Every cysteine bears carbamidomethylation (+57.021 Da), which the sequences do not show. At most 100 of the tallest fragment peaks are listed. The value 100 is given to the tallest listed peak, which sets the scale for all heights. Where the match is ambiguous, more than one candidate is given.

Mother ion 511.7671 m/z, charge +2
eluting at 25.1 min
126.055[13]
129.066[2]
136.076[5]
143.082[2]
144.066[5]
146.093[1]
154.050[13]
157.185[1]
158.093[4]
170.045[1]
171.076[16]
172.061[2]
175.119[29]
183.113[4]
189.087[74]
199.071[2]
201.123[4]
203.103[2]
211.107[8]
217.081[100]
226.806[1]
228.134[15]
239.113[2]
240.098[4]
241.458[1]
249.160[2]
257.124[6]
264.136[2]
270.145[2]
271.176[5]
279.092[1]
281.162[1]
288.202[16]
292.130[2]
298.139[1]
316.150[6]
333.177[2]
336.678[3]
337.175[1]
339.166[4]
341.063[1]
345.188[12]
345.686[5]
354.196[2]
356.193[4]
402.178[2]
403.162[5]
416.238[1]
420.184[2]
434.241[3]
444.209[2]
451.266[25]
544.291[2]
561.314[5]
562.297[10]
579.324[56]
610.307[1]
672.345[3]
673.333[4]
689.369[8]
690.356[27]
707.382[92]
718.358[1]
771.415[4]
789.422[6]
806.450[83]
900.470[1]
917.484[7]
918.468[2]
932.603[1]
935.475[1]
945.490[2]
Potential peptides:
#1 SEVQQYLR - 0.99
Theoretical neutral mass: 1021.5193 Da | Mass error: +0.4 ppm | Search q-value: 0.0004 | Protein match: Glucan endo-1,3-beta-glucosidase, acidic-like (OLEA9_A066957, A0A8S0T8E1) | Residues: 181-188 | Observed mass: 1021.520 Da | Stretches of unproven order: S1-E2
Peak annotations: 217.081 b2, 707.382 y5, 806.450 y6, 189.087 a2, 579.324 y4, 175.119 y1, 690.356 y5-NH3, 451.266 y3, 288.202 y2, 228.134 internal-VQ, 562.297 y4-NH3, 917.484 y7-H2O, 789.422 y6-NH3, 257.124 internal-QQ, 316.150 b3, 136.076 imm. Y, 345.686 y5-NH3++, 561.314 y4-H2O, 271.176 y2-NH3, 356.193 internal-VQQ, 158.093 y1-NH3, 434.241 y3-NH3, 420.184 internal-QQY, 292.130 internal-QY, 354.196 y5++, 918.468 y7-NH3, 444.209 b4, 264.136 internal-QY-CO, 199.071 b2-H2O, 298.139 b3-H2O

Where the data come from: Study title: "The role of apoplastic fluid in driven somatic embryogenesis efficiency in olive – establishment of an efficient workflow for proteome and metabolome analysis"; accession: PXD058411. Sample species: Olea europaea subsp. europaea. Conditions of this sample: strain: cultivar Galega vulgar, embryogenic line; material: conditioned culture medium (secretome). Proteolysis: trypsin. Measured on Orbitrap Exploris 240.